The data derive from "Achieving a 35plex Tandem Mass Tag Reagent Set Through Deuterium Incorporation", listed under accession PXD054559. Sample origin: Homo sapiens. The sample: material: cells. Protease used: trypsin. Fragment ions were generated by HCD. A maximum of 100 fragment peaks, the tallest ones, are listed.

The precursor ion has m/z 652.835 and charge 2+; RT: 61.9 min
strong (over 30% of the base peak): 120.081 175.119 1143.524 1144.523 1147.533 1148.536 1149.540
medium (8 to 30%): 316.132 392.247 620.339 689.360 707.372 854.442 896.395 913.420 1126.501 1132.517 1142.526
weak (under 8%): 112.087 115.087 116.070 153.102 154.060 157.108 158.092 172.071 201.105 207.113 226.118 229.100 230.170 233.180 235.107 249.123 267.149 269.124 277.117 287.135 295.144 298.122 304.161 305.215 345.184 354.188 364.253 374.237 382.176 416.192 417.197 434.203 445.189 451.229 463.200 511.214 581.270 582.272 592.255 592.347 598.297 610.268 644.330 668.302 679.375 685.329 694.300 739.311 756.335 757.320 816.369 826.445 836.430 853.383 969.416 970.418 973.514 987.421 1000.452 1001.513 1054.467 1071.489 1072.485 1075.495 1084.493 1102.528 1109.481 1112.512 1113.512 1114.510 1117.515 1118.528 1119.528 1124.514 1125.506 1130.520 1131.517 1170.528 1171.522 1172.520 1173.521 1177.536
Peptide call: (+304.21)-SPMSFFER
Probability: 0.99
Lower-ranked matches: none
PTMs: a TMTpro tag on the N-terminus | Elemental formula: C53[13C]7H90N12[15N]2O16S | Backbone bonds with an ion: 7 of 7 | Neutral mass: 1303.655 Da | Order not shown by the fragments: none
Identified fragments:
mz,ion
175.12,y1 +R
304.16,y2 +E
451.23,y3 +F
598.30,y4 +F
685.33,y5 +S
816.37,y6 +M
913.42,y7 +P
392.25,b1 +(+304.21)-S
620.34,b3 +PM
707.37,b4 +S
854.44,b5 +F
1001.51,b6 +F
157.11,y1-18
158.09,y1-17
287.14,y2-17
434.20,y3-17
581.27,y4-17
668.30,y5-17
896.40,y7-17
689.36,b4-18
836.43,b5-18
364.25,a1
592.35,a3
679.38,a4
826.45,a5
973.51,a6
298.12,int PMS-18
316.13,int PMS
382.18,int SFF
463.20,int PMSF
511.21,int SFFE
610.27,int PMSFF
739.31,int PMSFFE
112.09,imm. R-17
120.08,imm. F
305.22,intact tag